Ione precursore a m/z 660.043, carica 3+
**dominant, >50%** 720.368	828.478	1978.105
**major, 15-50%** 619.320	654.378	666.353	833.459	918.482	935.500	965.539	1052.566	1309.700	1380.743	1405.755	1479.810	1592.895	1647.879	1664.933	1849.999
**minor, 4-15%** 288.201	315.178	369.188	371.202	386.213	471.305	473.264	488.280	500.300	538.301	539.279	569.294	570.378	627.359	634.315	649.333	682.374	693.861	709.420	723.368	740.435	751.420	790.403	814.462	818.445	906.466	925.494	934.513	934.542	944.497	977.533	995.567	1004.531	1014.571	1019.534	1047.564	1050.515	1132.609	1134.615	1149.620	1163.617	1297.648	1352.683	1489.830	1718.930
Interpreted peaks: 828.478 is y8, 965.539 is y9 +H, 1052.566 is y10 +S, 1309.700 is y13 +GSL, 1380.743 is y14 +A, 1479.810 is y15 +V, 1592.895 is y16 +L, 1849.999 is y18 +WA, 315.178 is b2 +KW, 386.213 is b3 +A, 1405.755 is b14, 1647.879 is b16 +LE, 1718.930 is b17 +A, 369.188 is b3-NH3, 995.567 is b10-H2O, 1132.609 is b11-H2O, 1978.105 is p, 569.294 is int PASLEA
Call: KWALVAGSLSHPASLEALK
Probability correct: 99%
Formula: C91H148N24O25
Monoisotopic mass: 1977.1047 Da
Matched intensity: 45%
Bond coverage: 12 of 18
Order not shown by the fragments: G7-L9, P12-S14, L15-E16, L18-K19

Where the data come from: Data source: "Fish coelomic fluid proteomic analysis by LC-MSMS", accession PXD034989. Proteins were digested with trypsin. Data were collected on timsTOF Pro.